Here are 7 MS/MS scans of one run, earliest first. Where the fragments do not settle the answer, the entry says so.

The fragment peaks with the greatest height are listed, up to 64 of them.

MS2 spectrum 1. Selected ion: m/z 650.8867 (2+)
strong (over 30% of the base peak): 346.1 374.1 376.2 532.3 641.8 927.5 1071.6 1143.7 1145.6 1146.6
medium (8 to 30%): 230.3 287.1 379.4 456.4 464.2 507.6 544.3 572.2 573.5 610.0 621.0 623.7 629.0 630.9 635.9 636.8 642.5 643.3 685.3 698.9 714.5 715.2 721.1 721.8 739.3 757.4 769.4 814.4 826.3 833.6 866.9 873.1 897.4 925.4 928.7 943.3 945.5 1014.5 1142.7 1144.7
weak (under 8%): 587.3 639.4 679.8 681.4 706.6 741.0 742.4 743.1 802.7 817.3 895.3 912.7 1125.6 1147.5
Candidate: unassigned

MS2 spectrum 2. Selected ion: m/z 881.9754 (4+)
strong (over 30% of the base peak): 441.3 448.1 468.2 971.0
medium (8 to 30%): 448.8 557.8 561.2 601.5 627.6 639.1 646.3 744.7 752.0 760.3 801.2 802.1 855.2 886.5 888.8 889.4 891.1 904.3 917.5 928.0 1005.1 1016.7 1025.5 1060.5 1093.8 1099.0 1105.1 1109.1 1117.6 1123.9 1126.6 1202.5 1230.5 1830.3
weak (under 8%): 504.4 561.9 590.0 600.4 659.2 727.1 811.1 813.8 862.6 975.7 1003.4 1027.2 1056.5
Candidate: unassigned

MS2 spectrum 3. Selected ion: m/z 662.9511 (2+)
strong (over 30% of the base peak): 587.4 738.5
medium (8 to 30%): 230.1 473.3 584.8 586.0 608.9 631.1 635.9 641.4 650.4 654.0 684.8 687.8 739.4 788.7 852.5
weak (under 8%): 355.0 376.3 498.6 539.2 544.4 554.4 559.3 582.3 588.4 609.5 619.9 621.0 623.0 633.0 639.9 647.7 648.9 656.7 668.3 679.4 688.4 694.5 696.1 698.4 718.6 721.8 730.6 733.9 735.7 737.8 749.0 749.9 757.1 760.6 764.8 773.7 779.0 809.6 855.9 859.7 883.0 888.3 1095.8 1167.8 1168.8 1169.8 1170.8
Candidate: [+229.1629]-VPLVTIPK[+229.1629], probability 70%
Peak assignments:
- y1, 376.3
- y2, 473.3
- b6, 852.5
- precursor-H2O^2, 654.0

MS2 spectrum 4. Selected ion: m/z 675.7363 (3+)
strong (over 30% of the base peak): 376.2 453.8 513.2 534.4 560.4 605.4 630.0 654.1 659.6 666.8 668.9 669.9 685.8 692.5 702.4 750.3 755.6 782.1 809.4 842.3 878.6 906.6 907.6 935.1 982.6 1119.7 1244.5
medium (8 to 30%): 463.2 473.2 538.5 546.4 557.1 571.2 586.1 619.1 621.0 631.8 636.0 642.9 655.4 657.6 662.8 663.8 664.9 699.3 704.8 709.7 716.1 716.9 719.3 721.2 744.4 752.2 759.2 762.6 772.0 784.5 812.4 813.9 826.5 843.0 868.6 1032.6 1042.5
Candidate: [+229.1629]-IVEAILNHPGFAASK[+229.1629], probability 99%
Peak assignments:
- y1, 376.2
- y2, 463.2
- y3, 534.4
- y4, 605.4
- y6, 809.4
- y7, 906.6
- y7^2, 453.8
- y10^2, 636.0
- y11^2, 692.5
- y14^2, 842.3
- b5, 755.6
- b6, 868.6
- b7, 982.6
- b8, 1119.7
- b8^2, 560.4
- b13^2, 782.1
- precursor-H2O^3, 669.9
- y7 iso1, 907.6

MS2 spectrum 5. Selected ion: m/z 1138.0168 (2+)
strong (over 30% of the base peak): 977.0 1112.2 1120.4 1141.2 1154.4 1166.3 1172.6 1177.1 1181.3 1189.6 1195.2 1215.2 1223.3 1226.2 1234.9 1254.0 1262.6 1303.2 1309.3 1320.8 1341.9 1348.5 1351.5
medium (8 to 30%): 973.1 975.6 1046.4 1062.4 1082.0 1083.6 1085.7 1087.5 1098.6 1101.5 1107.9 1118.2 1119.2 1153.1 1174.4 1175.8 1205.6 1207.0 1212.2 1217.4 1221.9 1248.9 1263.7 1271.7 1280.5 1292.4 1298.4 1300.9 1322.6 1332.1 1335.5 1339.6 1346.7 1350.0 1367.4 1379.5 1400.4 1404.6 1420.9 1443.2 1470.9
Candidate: none found

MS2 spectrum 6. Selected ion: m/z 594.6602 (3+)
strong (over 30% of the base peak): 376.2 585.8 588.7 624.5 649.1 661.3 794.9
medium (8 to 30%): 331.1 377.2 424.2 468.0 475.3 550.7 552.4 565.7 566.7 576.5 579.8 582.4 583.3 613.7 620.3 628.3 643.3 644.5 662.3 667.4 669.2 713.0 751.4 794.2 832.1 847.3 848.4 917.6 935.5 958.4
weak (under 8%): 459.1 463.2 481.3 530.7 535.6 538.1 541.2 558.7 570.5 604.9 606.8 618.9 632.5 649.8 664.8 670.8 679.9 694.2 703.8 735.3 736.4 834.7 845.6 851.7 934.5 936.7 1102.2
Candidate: none found

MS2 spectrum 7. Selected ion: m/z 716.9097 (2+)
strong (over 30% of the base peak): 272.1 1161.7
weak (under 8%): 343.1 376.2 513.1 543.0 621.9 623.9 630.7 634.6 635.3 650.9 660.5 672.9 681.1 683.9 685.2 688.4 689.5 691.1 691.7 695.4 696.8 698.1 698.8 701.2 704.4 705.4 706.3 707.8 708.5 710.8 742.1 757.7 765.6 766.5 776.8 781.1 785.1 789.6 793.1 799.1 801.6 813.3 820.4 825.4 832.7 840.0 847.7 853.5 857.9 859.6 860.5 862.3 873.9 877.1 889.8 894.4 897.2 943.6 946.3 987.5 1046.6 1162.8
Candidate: no confident match

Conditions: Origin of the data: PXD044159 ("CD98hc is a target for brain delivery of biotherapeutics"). The material is from Homo sapiens. The study engineers an Fc-based transport vehicle binding CD98hc (SLC3A2) to carry antibodies across the blood-brain barrier, and characterises its kinetics and biodistribution in knock-in mice and cynomolgus monkeys. These runs are TMT-multiplexed proteomics of isolated brain vessels (capillaries), likely used to profile membrane transporter targets such as CD98hc at the blood-brain barrier. The runs are two TMT sets, each split into 8 high-pH fractions. Digested with trypsin. Instrument used: Orbitrap Fusion. Fragmentation used: CID. MS2 resolution: low (0.5 m/z tolerance).